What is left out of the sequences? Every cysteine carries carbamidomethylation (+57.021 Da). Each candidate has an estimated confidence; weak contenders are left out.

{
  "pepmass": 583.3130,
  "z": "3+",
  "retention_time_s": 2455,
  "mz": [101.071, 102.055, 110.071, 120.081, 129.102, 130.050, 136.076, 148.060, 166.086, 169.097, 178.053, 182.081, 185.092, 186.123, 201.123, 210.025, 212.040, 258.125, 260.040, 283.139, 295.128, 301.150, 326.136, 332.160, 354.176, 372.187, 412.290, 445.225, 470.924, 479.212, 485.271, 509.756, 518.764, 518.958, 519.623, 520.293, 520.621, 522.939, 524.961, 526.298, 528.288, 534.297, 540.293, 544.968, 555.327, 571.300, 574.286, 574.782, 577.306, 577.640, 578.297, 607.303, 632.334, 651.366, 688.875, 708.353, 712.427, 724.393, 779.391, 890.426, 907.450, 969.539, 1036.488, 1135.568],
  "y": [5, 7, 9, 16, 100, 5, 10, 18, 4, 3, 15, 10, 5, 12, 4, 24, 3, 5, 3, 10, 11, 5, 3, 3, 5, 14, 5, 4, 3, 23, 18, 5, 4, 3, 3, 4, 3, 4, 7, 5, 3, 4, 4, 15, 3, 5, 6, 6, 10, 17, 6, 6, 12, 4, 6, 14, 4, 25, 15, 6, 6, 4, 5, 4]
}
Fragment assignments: y1 (148.060) | y2 (295.128) | y4 (479.212) | y5 (607.303) | y6 (708.353) | y7 (779.391) | y8 (907.450) | y9 (1036.488) | y10 (1135.568) | y11 2+ (632.334) | y12 2+ (688.875) | y13 2+ (724.393) | y15 3+ (544.968) | b3 (301.150) | b4 (372.187) | b5 (485.271) | b7 (712.427) | b9 (969.539) | y1-H2O (130.050) | y8-NH3 (890.426) | y8-H2O 2+ (445.225) | b3-H2O (283.139) | b4-H2O (354.176) | precursor-H2O 3+ (577.306) | precursor-NH3 3+ (577.640) | int. PS (185.092) | int. GK (186.123) | int. PSF (332.160) | int. AIKV (412.290) | Imm-Q (101.071) | Imm-E (102.055) | Imm-F (120.081)
Suggested sequence: DGKAIKVEQATKPSFE
Reliability: secure, 99%
PTMs: none
Intensity explained: 53%
Bonds covered: 13 of 15
Precursor neutral mass: 1746.917 Da
Specificity: one end was not made by the enzyme

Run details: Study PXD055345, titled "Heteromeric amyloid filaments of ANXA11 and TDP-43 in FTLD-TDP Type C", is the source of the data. The sample comes from Homo sapiens. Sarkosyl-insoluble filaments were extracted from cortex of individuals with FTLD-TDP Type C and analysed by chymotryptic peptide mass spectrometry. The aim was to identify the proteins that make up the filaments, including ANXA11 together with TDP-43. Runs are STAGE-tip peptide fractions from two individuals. The peptides come from proteins digested with chymotrypsin. Instrument: Q Exactive Plus; fragmentation: HCD.